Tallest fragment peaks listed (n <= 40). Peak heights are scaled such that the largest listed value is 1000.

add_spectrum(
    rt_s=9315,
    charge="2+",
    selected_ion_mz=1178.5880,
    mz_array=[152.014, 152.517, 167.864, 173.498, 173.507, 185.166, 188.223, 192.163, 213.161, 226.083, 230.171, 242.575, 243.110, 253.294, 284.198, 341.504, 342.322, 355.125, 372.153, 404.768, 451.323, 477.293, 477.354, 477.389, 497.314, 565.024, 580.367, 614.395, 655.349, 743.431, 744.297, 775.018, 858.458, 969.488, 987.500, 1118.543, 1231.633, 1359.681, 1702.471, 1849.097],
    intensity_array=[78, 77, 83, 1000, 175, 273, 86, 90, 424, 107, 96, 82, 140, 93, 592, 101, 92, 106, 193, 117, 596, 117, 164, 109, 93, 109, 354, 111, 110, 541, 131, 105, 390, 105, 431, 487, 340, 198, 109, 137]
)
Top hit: VLAVNQENEQLMEDYEK(tmtpro) (confident, 99%)
Precursor error: +1.1 ppm
Matched intensity: 59%
Cleavages seen: 11 of 16
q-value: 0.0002
Source protein: Alpha-actinin-1 (Actn1, Q7TPR4)
Organism: Mus musculus
Fragment matches: 451.323 -> y1; 580.367 -> y2; 743.431 -> y3; 858.458 -> y4; 987.500 -> y5; 1118.543 -> y6; 1231.633 -> y7; 1359.681 -> y8; 213.161 -> b2; 284.198 -> b3; 497.314 -> b5; 969.488 -> y5-H2O; 185.166 -> a2; 243.110 -> int NQ; 372.153 -> int NQE

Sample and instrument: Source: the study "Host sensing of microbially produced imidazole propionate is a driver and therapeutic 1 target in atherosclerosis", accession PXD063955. Species sampled: Mus musculus. Digestion: trypsin. MS2 spectra: HCD, acquired on Orbitrap Fusion.